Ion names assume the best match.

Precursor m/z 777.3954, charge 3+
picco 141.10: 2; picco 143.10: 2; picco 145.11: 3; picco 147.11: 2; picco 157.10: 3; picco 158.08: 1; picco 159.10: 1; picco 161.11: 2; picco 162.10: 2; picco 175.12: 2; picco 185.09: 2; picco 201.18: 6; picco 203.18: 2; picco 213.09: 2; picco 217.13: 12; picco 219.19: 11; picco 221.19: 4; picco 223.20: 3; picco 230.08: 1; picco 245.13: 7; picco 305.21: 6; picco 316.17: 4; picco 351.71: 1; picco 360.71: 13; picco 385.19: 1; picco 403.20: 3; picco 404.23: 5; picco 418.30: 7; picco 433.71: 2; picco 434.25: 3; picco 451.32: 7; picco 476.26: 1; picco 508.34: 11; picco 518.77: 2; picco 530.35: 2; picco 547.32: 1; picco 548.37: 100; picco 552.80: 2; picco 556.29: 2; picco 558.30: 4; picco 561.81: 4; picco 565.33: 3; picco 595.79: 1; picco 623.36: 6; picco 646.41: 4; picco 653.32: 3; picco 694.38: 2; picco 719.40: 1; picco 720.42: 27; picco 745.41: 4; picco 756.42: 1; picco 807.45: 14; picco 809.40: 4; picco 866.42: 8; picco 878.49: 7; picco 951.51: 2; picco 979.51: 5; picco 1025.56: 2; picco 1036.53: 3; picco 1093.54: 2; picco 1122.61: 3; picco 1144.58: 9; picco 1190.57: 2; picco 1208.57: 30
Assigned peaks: y1 = 451.32; y2 = 508.34; y3 = 623.36; y4 = 720.42; y4(2+) = 360.71; y5 = 807.45; y5(2+) = 404.23; y6 = 878.49; y7 = 1025.56; y8 = 1122.61; y8(2+) = 561.81; b1 = 418.30; b2 = 565.33; b3 = 694.38; b4 = 809.40; b5 = 866.42; b6 = 979.51; b7 = 1036.53; b8 = 1093.54; b9 = 1208.57; y4-18(2+) = 351.71; y8-18(2+) = 552.80; b2-18 = 547.32; b4-64 = 745.41; b9-64 = 1144.58; b9-18 = 1190.57; a6 = 951.51; int. SP-28 = 157.10; int. SP = 185.09; int. DP = 213.09; int. PF-28 = 217.13; int. GGD = 230.08; int. PF = 245.13; int. PFA = 316.17; int. PFAS = 403.20; whole tag = 305.21
Proposed sequence: [iTRAQ8plex]-LM[Oxidation]EDGLGGDPFASPDGK[iTRAQ8plex] (99%)
Calculated mass: 2329.1721 Da
Error: -3.3 ppm
Intensity explained: 56%
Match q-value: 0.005
From protein: Iron starvation induced protein (ISIP1, B7GA90)
Position in protein: 311-327
Organism: Phaeodactylum tricornutum
Termini: one end was not made by the enzyme
Order not shown by the fragments: none

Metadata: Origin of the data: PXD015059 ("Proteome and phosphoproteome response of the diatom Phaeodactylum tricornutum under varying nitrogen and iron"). The origin of the sample is Phaeodactylum tricornutum. Recorded for this sample: material: cells. Peptides were produced with trypsin as the protease. Measured on LTQ Orbitrap Velos.